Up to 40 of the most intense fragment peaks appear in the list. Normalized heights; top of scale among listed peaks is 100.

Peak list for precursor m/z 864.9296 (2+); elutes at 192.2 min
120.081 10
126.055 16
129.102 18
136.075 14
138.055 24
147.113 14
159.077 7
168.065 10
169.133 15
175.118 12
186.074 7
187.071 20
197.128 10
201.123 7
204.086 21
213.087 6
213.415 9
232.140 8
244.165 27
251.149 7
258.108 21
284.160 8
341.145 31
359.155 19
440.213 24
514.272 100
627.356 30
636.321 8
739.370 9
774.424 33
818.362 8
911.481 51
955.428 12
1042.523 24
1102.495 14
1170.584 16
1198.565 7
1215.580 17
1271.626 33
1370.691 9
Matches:
* DAATVTQMHFLPGQGR [0.99]
Calculated monoisotopic mass: 1727.8413 Da
Mass error: +1.9 ppm
Matched intensity: 70%
Bonds covered: 12 of 15
Precursor neutral mass: 1727.845 Da
Order taken from the database: D1-A2, P12-Q14
Peaks accounted for:
| m/z | ion |
|---|---|
| 120.081 | imm(F) |
| 159.077 | a2 |
| 175.118 | y1 |
| 187.071 | b2 |
| 201.123 | internal-TV |
| 232.140 | y2 |
| 258.108 | b3 |
| 341.145 | b4-H2O |
| 359.155 | b4 |
| 440.213 | b5-H2O |
| 514.272 | y5 |
| 627.356 | y6 |
| 636.321 | y11(2+) |
| 774.424 | y7 |
| 818.362 | b8 |
| 911.481 | y8 |
| 955.428 | b9 |
| 1042.523 | y9 |
| 1102.495 | b10 |
| 1170.584 | y10 |
| 1215.580 | b11 |
| 1271.626 | y11 |
| 1370.691 | y12 |

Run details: The study covers Callithrix jacchus and Mus musculus. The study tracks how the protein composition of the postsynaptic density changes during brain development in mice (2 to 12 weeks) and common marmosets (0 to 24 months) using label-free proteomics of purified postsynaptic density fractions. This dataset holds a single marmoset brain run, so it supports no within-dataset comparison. Conditions of this sample: health: normal; time: adult; extract: postsynaptic density fraction. Enzyme: trypsin. Setup: Q Exactive HF-X, HCD.